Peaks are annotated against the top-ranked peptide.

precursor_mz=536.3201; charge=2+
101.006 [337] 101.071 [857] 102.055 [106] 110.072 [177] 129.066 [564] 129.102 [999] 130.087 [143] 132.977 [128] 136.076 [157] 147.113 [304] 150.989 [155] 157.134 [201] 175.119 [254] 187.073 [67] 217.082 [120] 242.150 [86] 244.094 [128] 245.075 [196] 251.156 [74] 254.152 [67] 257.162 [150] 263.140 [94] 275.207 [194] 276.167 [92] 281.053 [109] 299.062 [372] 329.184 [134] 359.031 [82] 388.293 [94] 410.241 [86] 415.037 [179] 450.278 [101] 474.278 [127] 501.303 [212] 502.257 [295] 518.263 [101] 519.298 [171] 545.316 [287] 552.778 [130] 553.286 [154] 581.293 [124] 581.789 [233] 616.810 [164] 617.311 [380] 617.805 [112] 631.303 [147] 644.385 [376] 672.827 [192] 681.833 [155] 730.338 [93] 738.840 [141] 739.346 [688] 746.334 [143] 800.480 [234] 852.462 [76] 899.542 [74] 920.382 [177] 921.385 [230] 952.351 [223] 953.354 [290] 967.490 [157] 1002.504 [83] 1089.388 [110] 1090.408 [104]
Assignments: [(129.10, "y1-H2O"), (130.09, "y1-NH3"), (147.11, "y1"), (254.15, "b3-H2O"), (329.18, "b4"), (410.24, "b5-H2O"), (450.28, "y10²⁺"), (474.28, "y5"), (545.32, "y6"), (644.39, "y7"), (800.48, "y9"), (899.54, "y10")]
Best candidate: ATVGVVAGGGRK
Certainty: 90%
Mods: none; Elemental formula: C45H82N16O14; Calculated monoisotopic mass: 1070.6196 Da; Mass error: +5.6 ppm; Intensity explained: 23%; Protein: Large ribosomal subunit protein uL2 (rpl2, Q6LX08); Species: Methanococcus maripaludis; Neutral mass: 1070.626 Da

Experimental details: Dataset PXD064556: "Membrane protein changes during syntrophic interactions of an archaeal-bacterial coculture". Organisms in this study: Nitratidesulfovibrio vulgaris str. Hildenborough and Methanococcus maripaludis S2. The sample: treatment: monoculture; material: whole cells; medium: CCMA medium, anaerobic, 37 °C; time: stationary phase. Digested with trypsin. The peptide ions were fragmented by HCD; the mass spectrometer was Orbitrap Exploris 480.